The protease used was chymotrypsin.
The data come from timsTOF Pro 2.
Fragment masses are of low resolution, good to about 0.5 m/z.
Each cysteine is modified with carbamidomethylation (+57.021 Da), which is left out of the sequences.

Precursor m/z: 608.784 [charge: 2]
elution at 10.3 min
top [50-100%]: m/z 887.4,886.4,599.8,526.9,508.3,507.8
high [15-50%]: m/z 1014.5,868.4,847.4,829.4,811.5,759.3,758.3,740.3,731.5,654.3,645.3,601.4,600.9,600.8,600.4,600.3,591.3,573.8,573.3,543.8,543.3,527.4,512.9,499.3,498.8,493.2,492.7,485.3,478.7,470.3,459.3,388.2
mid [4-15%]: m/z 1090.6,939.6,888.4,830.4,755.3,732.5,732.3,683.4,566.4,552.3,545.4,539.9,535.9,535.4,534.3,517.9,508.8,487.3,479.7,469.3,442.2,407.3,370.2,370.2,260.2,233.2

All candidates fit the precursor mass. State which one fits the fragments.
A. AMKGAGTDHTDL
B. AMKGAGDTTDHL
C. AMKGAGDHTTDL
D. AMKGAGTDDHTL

Choose D, AMKGAGTDDHTL. Matched b and y ions per candidate: 12 for A, 11 for B, 10 for C and 16 for D.

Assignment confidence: secure, 99%
Identified fragments: 233.2 (y2+); 370.2 (y3+ or b4-H2O+); 388.2 (b4+); 442.2 (b5-NH3+); 459.3 (b5+); 485.3 (y4+); 499.3 (b6-NH3+); 507.8 (y10++); 543.3 (b11++); 573.3 (y11++); 599.8 (precursor-H2O++); 740.3 (y7-H2O+); 758.3 (y7+); 759.3 (y7+ isotope); 829.4 (y8+ or b9-H2O+); 847.4 (b9+); 886.4 (y9+); 887.4 (y9+ isotope); 1014.5 (y10+)